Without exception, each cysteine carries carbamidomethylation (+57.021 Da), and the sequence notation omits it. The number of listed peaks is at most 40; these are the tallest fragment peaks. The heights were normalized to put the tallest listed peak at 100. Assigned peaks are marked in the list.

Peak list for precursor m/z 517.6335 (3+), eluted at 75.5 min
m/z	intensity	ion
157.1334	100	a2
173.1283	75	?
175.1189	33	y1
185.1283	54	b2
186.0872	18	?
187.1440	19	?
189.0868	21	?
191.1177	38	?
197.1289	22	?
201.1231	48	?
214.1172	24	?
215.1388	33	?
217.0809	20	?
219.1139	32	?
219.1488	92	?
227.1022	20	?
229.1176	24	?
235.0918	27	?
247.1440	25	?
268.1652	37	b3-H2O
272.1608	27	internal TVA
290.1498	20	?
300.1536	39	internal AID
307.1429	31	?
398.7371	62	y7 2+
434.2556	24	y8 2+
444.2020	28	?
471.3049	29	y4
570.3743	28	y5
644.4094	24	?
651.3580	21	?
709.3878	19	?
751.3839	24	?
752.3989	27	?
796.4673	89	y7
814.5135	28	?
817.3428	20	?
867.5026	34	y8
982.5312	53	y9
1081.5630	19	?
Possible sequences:
1. ALTVAIDAPEVAKPR (prob. 99%)
Precursor mass error: -2.7 ppm
Bonds covered: 7 of 14
Source protein: PAN domain protein (SPO0133, Q5LWT4)
Position in protein: 1048-1062
Measured neutral mass: 1549.879 Da

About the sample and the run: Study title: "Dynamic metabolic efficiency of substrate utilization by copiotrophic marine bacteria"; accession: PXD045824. Species listed for the study: Alteromonas macleodii and Ruegeria pomeroyi DSS-3. Sample conditions: strain: DSS-3; material: cells; medium: glucose + acetate. The protease used was trypsin. Source instrument: Orbitrap Fusion.